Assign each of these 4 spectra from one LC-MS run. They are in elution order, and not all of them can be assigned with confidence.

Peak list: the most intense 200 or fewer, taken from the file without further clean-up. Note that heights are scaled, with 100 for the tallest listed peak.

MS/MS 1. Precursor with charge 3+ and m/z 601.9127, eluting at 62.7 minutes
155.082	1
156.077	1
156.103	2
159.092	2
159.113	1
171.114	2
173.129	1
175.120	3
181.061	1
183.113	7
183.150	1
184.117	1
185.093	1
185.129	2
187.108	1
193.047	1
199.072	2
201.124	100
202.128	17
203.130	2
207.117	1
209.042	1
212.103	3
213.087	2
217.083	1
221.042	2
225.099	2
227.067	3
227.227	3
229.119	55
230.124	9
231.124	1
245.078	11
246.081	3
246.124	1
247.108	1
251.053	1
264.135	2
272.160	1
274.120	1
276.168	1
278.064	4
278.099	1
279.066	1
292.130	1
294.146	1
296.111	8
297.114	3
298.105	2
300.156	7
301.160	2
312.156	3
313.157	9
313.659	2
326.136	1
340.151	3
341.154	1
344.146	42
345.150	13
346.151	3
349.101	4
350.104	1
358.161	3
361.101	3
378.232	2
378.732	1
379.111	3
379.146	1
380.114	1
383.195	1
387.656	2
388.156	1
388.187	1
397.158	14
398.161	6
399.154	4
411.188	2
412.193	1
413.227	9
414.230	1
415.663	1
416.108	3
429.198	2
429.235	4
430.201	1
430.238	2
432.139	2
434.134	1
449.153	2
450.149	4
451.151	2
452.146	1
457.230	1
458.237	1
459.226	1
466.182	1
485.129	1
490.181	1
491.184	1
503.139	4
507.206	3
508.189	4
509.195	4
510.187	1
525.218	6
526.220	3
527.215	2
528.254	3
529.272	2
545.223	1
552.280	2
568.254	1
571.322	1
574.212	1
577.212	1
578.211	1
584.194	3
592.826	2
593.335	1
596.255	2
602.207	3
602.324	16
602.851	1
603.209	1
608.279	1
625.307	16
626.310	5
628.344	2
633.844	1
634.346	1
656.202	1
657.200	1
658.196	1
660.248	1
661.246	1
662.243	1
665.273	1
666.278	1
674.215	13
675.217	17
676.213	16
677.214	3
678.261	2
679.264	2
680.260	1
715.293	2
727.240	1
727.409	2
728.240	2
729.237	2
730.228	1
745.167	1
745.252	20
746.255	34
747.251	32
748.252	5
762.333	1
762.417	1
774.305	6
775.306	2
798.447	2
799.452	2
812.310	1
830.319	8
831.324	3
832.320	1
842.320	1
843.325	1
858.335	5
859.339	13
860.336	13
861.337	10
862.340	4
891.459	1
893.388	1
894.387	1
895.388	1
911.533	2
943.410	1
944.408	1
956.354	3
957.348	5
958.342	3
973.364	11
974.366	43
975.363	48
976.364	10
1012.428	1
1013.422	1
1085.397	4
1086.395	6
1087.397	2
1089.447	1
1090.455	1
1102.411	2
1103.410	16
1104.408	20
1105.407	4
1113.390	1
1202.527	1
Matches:
1) C[+45.9877]EHSVLDLSC[+45.9877]PDHTR, very likely
Fragment assignments: 175.120 = y(1); 207.117 = y(3) 2+; 251.053 = a(2); 276.168 = y(2); 313.157 = y(5) 2+; 313.659 = y(5) 2+ 13C; 379.146 = y(6)-NH3 2+; 387.656 = y(6) 2+; 388.156 = y(6) 2+ 13C; 413.227 = y(3); 414.230 = y(3) 13C; 415.663 = b(7) 2+; 416.108 = b(3); 485.129 = b(4)-H2O; 503.139 = b(4); 528.254 = y(4); 545.223 = y(9) 2+; 584.194 = b(5)-H2O; 608.279 = y(5)-NH3; 625.307 = y(5); 626.310 = y(5) 13C; 715.293 = b(6); 774.305 = y(6); 775.306 = y(6) 13C; 812.310 = b(7)-H2O; 830.319 = b(7); 831.324 = b(7) 13C; 832.320 = b(7) 13C2; 843.325 = y(7)-H2O; 943.410 = b(8); 944.408 = b(8) 13C; 1012.428 = b(9)-H2O; 1089.447 = y(9); 1090.455 = y(9) 13C; 1202.527 = y(10)

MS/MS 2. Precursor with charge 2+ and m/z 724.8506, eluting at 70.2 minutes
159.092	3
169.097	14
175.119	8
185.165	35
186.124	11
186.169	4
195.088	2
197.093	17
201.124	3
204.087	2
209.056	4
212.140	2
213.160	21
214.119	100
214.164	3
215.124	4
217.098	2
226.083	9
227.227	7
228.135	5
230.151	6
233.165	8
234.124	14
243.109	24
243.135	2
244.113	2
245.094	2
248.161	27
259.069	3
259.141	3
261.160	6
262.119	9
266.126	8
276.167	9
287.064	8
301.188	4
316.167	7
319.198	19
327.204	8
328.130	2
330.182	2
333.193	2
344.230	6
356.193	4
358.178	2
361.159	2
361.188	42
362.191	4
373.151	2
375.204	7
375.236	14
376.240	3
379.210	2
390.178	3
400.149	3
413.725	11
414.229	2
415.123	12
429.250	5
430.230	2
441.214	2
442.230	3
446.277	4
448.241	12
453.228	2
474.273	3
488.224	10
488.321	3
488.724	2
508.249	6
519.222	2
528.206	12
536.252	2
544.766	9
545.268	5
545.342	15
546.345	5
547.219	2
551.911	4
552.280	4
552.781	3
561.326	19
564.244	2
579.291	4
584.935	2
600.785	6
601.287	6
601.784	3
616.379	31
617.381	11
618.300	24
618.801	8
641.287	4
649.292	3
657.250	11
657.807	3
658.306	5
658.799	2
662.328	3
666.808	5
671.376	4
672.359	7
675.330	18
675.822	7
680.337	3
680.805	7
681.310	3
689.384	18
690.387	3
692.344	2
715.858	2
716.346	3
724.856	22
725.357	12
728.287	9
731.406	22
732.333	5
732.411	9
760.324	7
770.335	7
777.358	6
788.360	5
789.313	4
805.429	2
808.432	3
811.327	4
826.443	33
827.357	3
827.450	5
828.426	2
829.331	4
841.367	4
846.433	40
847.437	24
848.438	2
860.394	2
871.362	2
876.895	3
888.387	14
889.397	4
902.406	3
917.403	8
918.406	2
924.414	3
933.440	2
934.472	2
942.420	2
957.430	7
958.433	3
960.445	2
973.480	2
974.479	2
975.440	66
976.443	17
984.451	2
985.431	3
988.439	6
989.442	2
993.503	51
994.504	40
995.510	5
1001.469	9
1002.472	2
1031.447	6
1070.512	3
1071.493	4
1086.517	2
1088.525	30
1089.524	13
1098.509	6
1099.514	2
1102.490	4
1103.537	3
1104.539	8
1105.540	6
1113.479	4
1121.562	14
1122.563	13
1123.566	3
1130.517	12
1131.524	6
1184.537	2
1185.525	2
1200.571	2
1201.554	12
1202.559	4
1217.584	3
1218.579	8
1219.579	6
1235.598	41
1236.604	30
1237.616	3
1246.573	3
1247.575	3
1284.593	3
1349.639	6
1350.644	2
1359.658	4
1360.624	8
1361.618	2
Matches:
1) VNFLC[+45.9877]HQLEATK, very likely
Fragment assignments: 186.124 = a(2); 197.093 = b(2)-NH3; 214.119 = b(2); 215.124 = b(2) 13C; 230.151 = y(2)-H2O; 233.165 = internal FL-CO; 234.124 = internal NF-CO; 243.135 = internal LE; 248.161 = y(2); 259.069 = internal C[+45.9877]H-CO; 261.160 = internal FL; 262.119 = internal NF; 266.126 = internal HQ; 287.064 = internal C[+45.9877]H; 301.188 = y(3)-H2O; 319.198 = y(3); 333.193 = a(3); 361.188 = b(3); 362.191 = b(3) 13C; 375.204 = internal NFL; 379.210 = internal HQL; 400.149 = internal LC[+45.9877]H; 413.725 = y(7) 2+; 414.229 = y(7) 2+ 13C; 415.123 = internal C[+45.9877]HQ; 430.230 = y(4)-H2O; 442.230 = internal QLEA; 446.277 = a(4); 448.241 = y(4); 474.273 = b(4); 488.224 = y(8) 2+; 488.724 = y(8) 2+ 13C; 508.249 = internal HQLE; 528.206 = internal LC[+45.9877]HQ; 536.252 = y(9)-NH3 2+; 544.766 = y(9) 2+; 545.268 = y(9) 2+ 13C; 547.219 = internal FLC[+45.9877]H; 561.326 = y(5); 618.300 = y(10) 2+; 618.801 = y(10) 2+ 13C; 666.808 = y(11)-NH3 2+; 671.376 = y(6)-H2O; 672.359 = y(6)-NH3; 689.384 = y(6); 690.387 = y(6) 13C; 715.858 = p-H2O 2+; 716.346 = p-NH3 2+; 724.856 = p 2+; 725.357 = p 2+ 13C; 732.333 = a(6); 760.324 = b(6); 808.432 = y(7)-H2O; 826.443 = y(7); 827.450 = y(7) 13C; 860.394 = a(7); 871.362 = b(7)-NH3; 888.387 = b(7); 889.397 = b(7) 13C; 957.430 = y(8)-H2O; 958.433 = y(8)-H2O 13C; 973.480 = a(8); 974.479 = a(8) 13C; 975.440 = y(8); 976.443 = y(8) 13C; 984.451 = b(8)-NH3; 1001.469 = b(8); 1002.472 = b(8) 13C; 1070.512 = y(9)-H2O; 1071.493 = y(9)-NH3; 1088.525 = y(9); 1089.524 = y(9) 13C; 1113.479 = b(9)-NH3; 1130.517 = b(9); 1131.524 = b(9) 13C; 1201.554 = b(10); 1202.559 = b(10) 13C; 1217.584 = y(10)-H2O; 1235.598 = y(10); 1236.604 = y(10) 13C; 1237.616 = y(10) 13C2; 1284.593 = b(11)-H2O; 1349.639 = y(11); 1350.644 = y(11) 13C

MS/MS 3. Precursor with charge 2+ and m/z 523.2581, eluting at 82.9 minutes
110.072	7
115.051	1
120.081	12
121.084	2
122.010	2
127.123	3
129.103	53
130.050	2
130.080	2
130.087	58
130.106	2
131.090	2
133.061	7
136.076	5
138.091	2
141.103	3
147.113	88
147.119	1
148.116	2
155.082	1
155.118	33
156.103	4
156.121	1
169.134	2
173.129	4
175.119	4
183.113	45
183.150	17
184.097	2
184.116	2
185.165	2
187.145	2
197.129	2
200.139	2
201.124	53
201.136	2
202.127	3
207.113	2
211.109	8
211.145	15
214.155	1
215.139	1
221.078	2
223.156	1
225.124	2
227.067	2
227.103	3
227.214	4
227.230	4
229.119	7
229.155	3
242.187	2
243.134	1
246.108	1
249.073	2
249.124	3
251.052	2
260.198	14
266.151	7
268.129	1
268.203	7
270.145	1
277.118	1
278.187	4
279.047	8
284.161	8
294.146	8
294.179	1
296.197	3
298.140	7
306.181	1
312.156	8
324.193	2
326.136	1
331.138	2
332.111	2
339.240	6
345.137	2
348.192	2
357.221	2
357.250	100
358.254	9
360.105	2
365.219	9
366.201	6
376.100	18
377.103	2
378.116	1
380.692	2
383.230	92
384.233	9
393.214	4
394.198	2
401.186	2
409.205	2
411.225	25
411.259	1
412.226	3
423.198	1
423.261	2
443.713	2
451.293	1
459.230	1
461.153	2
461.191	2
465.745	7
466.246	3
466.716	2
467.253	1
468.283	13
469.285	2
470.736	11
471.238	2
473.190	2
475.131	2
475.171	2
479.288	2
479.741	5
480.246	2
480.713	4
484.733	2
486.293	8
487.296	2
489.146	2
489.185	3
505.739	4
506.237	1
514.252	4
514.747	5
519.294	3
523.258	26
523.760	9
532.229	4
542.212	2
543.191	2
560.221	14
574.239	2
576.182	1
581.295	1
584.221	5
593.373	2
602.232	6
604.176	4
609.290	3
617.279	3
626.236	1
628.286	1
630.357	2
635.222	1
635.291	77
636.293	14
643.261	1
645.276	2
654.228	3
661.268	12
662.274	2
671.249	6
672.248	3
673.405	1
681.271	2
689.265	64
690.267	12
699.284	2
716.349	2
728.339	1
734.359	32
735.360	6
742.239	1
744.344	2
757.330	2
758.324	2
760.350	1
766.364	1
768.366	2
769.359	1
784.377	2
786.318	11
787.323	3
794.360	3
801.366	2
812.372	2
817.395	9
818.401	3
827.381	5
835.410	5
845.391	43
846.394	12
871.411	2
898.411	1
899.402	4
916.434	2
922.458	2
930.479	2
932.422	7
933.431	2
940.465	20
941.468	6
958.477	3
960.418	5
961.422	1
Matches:
1) DIT[-18.0106]VC[+45.9877]EPLK, long shot
2) D[-18.0106]ITVC[+45.9877]EPLK, long shot
The peaks do not settle the modification site.
Fragment assignments, assuming the first: 129.103 = y(1)-H2O; 130.087 = y(1)-NH3; 131.090 = y(1)-NH3 13C; 147.113 = y(1); 148.116 = y(1) 13C; 155.118 = internal T[-18.0106]V-CO; 156.121 = internal T[-18.0106]V-CO 13C; 169.134 = internal IT[-18.0106]-CO; 183.113 = internal T[-18.0106]V; 183.150 = internal PL-CO; 184.116 = internal T[-18.0106]V 13C; 197.129 = internal IT[-18.0106]; 201.124 = a(2); 202.127 = a(2) 13C; 211.109 = b(2)-H2O; 211.145 = internal PL; 221.078 = internal VC[+45.9877]-CO; 227.103 = internal EP; 229.119 = b(2); 242.187 = y(2)-H2O; 249.073 = internal VC[+45.9877]; 251.052 = internal C[+45.9877]E-CO; 260.198 = y(2); 278.187 = internal IT[-18.0106]V-H2O; 279.047 = internal C[+45.9877]E; 284.161 = a(3); 294.146 = b(3)-H2O; 296.197 = internal IT[-18.0106]V; 312.156 = b(3); 332.111 = internal T[-18.0106]VC[+45.9877]; 339.240 = y(3)-H2O; 357.250 = y(3); 358.254 = y(3) 13C; 360.105 = internal VC[+45.9877]E-H2O; 376.100 = internal C[+45.9877]EP; 377.103 = internal C[+45.9877]EP 13C; 378.116 = internal VC[+45.9877]E; 383.230 = a(4); 384.233 = a(4) 13C; 393.214 = b(4)-H2O; 409.205 = y(7) 2+; 411.225 = b(4); 412.226 = b(4) 13C; 461.153 = internal T[-18.0106]VC[+45.9877]E; 465.745 = y(8) 2+; 466.246 = y(8) 2+ 13C; 468.283 = y(4)-H2O; 469.285 = y(4)-H2O 13C; 475.171 = internal VC[+45.9877]EP; 486.293 = y(4); 487.296 = y(4) 13C; 489.185 = internal C[+45.9877]EPL; 514.252 = p-H2O 2+; 514.747 = p-NH3 2+; 523.258 = p 2+; 523.760 = p 2+ 13C; 532.229 = a(5); 542.212 = b(5)-H2O; 560.221 = b(5); 617.279 = y(5)-H2O; 635.291 = y(5); 636.293 = y(5) 13C; 661.268 = a(6); 662.274 = a(6) 13C; 671.249 = b(6)-H2O; 672.248 = b(6)-H2O 13C; 689.265 = b(6); 690.267 = b(6) 13C; 716.349 = y(6)-H2O; 734.359 = y(6); 735.360 = y(6) 13C; 758.324 = a(7); 786.318 = b(7); 787.323 = b(7) 13C; 817.395 = y(7); 818.401 = y(7) 13C; 871.411 = a(8); 899.402 = b(8); 930.479 = y(8)

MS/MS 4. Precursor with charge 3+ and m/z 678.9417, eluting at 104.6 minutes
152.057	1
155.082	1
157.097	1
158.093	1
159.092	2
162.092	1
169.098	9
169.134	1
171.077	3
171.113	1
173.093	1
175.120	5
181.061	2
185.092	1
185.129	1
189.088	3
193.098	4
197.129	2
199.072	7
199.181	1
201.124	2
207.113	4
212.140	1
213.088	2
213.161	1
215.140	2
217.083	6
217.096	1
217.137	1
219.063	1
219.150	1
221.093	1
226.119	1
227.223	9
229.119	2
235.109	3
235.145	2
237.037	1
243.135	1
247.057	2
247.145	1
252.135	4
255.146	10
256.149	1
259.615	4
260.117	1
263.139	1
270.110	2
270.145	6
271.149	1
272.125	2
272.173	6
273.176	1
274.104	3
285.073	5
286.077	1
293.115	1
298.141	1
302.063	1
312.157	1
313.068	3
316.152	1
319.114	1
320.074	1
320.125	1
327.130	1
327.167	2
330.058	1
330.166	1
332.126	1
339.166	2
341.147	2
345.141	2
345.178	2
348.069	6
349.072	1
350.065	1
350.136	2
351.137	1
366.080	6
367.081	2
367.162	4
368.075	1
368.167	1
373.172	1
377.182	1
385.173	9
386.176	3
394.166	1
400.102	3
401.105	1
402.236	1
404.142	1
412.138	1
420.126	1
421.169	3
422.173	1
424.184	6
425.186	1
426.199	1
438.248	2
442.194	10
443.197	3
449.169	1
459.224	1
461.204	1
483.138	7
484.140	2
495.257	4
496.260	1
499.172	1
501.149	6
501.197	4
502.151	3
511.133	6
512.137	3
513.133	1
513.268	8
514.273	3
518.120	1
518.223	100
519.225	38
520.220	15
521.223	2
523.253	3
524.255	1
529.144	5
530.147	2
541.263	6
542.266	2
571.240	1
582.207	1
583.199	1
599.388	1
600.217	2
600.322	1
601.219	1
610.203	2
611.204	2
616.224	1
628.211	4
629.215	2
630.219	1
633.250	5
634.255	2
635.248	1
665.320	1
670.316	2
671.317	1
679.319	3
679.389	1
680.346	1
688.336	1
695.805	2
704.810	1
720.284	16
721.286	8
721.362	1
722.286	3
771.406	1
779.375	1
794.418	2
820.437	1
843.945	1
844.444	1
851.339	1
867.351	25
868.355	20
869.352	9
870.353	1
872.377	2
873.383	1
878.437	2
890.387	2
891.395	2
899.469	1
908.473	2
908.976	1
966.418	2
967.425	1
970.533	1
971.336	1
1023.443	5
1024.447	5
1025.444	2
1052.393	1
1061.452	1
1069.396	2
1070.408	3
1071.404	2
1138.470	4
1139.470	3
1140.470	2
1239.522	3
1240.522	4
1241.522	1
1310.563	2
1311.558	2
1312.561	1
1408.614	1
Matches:
1) ESC[+45.9877]YVPATN[+0.9840]GVFSDPC[+45.9877]PR, very likely
Fragment assignments: 155.082 = internal AT-H2O; 157.097 = internal GV; 158.093 = y(1)-NH3; 169.098 = internal PA; 169.134 = internal VP-CO; 173.093 = internal AT; 175.120 = y(1); 185.092 = internal DP-CO; 189.088 = a(2); 197.129 = internal VP; 199.072 = b(2)-H2O; 207.113 = internal FS-CO; 213.088 = internal DP; 217.083 = b(2); 217.096 = internal FS-H2O; 219.063 = internal PC[+45.9877]-CO; 219.150 = internal VF-CO; 235.109 = internal FS; 235.145 = internal YV-CO; 237.037 = internal SC[+45.9877]; 247.057 = internal PC[+45.9877]; 247.145 = internal VF; 252.135 = internal PAT-H2O; 255.146 = y(2)-NH3; 256.149 = y(2)-NH3 13C; 259.615 = y(4) 2+; 260.117 = y(4) 2+ 13C; 263.139 = internal YV; 270.145 = internal PAT; 271.149 = internal PAT 13C; 272.125 = internal N[+0.9840]GV; 272.173 = y(2); 273.176 = y(2) 13C; 274.104 = internal TN[+0.9840]G; 285.073 = internal C[+45.9877]Y-CO; 286.077 = internal C[+45.9877]Y-CO 13C; 313.068 = internal C[+45.9877]Y; 332.126 = internal FSD-H2O; 345.141 = internal ATN[+0.9840]G; 348.069 = b(3)-H2O; 349.072 = b(3)-H2O 13C; 350.136 = internal FSD; 351.137 = internal FSD 13C; 366.080 = b(3); 367.081 = b(3) 13C; 373.172 = internal TN[+0.9840]GV; 385.173 = internal PATN[+0.9840]; 386.176 = internal PATN[+0.9840] 13C; 400.102 = internal SC[+45.9877]Y; 401.105 = internal SC[+45.9877]Y 13C; 404.142 = y(3)-NH3; 412.138 = internal C[+45.9877]YV; 421.169 = y(3); 422.173 = y(3) 13C; 442.194 = internal PATN[+0.9840]G; 443.197 = internal PATN[+0.9840]G 13C; 499.172 = internal SC[+45.9877]YV; 501.149 = a(4); 501.197 = y(4)-NH3; 502.151 = a(4) 13C; 511.133 = b(4)-H2O; 512.137 = b(4)-H2O 13C; 518.223 = y(4); 519.225 = y(4) 13C; 529.144 = b(4); 530.147 = b(4) 13C; 541.263 = internal PATN[+0.9840]GV; 542.266 = internal PATN[+0.9840]GV 13C; 600.217 = a(5); 601.219 = a(5) 13C; 610.203 = b(5)-H2O; 611.204 = b(5)-H2O 13C; 616.224 = y(5)-NH3; 628.211 = b(5); 629.215 = b(5) 13C; 630.219 = b(5) 13C2; 633.250 = y(5); 634.255 = y(5) 13C; 720.284 = y(6); 721.286 = y(6) 13C; 722.286 = y(6) 13C2; 867.351 = y(7); 868.355 = y(7) 13C; 869.352 = y(7) 13C2; 870.353 = y(7) 13C3; 966.418 = y(8); 967.425 = y(8) 13C; 1023.443 = y(9); 1024.447 = y(9) 13C; 1025.444 = y(9) 13C2; 1069.396 = b(10); 1138.470 = y(10); 1139.470 = y(10) 13C; 1140.470 = y(10) 13C2; 1239.522 = y(11); 1240.522 = y(11) 13C; 1241.522 = y(11) 13C2; 1310.563 = y(12); 1311.558 = y(12) 13C; 1312.561 = y(12) 13C2

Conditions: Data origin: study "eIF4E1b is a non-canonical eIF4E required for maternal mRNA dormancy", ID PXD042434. The sample was taken from Danio rerio. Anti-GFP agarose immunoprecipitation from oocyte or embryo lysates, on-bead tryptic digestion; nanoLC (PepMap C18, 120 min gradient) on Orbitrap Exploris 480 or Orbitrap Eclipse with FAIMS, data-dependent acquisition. The protein sample was treated with trypsin for digestion. For these spectra the fragmentation method was HCD.